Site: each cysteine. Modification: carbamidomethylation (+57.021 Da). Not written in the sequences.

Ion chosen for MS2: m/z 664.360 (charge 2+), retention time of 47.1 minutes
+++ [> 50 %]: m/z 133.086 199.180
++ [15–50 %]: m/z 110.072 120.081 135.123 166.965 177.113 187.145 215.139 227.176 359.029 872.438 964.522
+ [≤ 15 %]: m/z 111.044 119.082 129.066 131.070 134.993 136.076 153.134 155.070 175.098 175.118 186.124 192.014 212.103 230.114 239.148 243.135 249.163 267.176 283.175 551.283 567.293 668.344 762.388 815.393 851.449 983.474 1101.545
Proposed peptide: LLTQGFTNWNK(+6.02)
Certainty: confident, 99%
Modifications: a heavy SILAC label on K11; Elemental formula: C55[13C]6H92N16O17; Calculated monoisotopic mass: 1326.7028 Da; Share of listed intensity explained: 34%; Bonds covered: 6 of 10; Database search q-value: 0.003; From protein: SWI/SNF-related matrix-associated actin-dependent regulator of chromatin subfamily A member 5 (Smarca5, Q91ZW3); Organism: Mus musculus; Precursor neutral mass: 1326.705 Da
Identified fragments:
ion	m/z
F immonium	120.081
y1-H2O	135.123
y1	153.134
a2	199.180
b2	227.176
y2	267.176
y9++	551.283
y4	567.293
y5	668.344
y7	872.438
y8-NH3	983.474
y9	1101.545

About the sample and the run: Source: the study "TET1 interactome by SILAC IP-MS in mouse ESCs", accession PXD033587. Source species: Mus musculus. Proteins were proteolysed with trypsin. MS instrument: LTQ Orbitrap Velos | fragmentation: HCD.